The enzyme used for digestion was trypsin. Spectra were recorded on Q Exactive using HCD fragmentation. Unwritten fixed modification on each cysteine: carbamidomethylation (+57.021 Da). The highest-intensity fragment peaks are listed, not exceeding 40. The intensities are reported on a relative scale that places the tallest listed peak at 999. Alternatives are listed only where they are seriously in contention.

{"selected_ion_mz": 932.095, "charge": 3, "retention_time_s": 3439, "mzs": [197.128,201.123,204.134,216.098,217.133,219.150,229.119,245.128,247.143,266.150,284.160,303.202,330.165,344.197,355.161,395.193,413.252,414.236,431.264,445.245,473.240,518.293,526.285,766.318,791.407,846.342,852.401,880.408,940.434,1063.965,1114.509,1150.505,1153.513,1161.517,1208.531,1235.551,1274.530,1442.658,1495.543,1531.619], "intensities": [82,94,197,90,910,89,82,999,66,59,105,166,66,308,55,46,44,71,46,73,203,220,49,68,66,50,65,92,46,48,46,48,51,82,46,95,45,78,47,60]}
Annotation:
ion	m/z
y2	204.134
y3	303.202
y4	431.264
y5	518.293
y7	791.407
y10	1208.531
y20^2+	1161.517
b2	245.128
b3	344.197
b4	473.240
y4-H2O	413.252
y4-NH3	414.236
a2	217.133
a4	445.245
PV internal	197.128
SI internal	201.123
SQ internal	216.098
FV-CO internal	219.150
VE internal	229.119
FV internal	247.143
PVS-H2O internal	266.150
PVS internal	284.160
SIE internal	330.165
PVSIE internal	526.285
Proposed sequence: PFVEPVSIECGHSFCQECISQVGK - good
PTMs: only the fixed ones; Chemical formula: C120H184N32O39S3; Matched intensity: 82%; Bond coverage: 9 of 23; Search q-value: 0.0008; Source protein: E3 ubiquitin-protein ligase TRIM21 (TRIM21, P19474); Protein positions: 22-45; Measured neutral mass: 2793.263 Da